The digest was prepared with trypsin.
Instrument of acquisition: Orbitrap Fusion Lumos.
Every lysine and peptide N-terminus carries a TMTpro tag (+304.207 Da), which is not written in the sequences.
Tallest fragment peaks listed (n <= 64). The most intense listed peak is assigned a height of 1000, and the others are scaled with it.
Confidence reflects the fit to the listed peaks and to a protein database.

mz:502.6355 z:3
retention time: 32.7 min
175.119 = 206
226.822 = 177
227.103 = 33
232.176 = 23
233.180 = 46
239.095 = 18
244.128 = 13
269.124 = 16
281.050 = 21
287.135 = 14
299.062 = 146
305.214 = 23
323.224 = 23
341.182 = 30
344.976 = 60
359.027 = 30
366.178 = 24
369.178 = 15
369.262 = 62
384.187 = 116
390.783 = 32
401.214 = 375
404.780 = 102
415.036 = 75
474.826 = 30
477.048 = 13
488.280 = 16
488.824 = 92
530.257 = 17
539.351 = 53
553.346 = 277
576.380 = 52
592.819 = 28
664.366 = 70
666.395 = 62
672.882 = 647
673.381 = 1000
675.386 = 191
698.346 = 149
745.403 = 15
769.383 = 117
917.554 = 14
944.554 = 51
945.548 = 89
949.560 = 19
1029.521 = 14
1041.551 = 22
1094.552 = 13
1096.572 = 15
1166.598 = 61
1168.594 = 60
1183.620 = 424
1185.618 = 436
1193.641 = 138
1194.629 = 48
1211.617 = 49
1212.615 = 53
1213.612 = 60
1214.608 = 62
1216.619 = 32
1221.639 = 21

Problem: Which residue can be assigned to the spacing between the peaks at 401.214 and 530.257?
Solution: The interval measures 129.043 and matches glutamate (E), residue mass 129.043.

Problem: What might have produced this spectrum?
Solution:
  KAPAEPQ(deam)R (confidence 98%)

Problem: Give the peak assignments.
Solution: y1 175.119, y3 401.214, y4 530.257, y6 698.346, y7 769.383, b1^2+ 369.262, b2^2+ 404.780, b4^2+ 488.824, b5^2+ 553.346, b7^2+ 666.395, y2-17 287.135, y3-17 384.187, internal-APAE 369.178, tag ion 305.214

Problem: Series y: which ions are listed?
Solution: y1, y3, y4, y6 and y7.

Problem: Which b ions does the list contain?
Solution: b1, b2, b4, b5 and b7.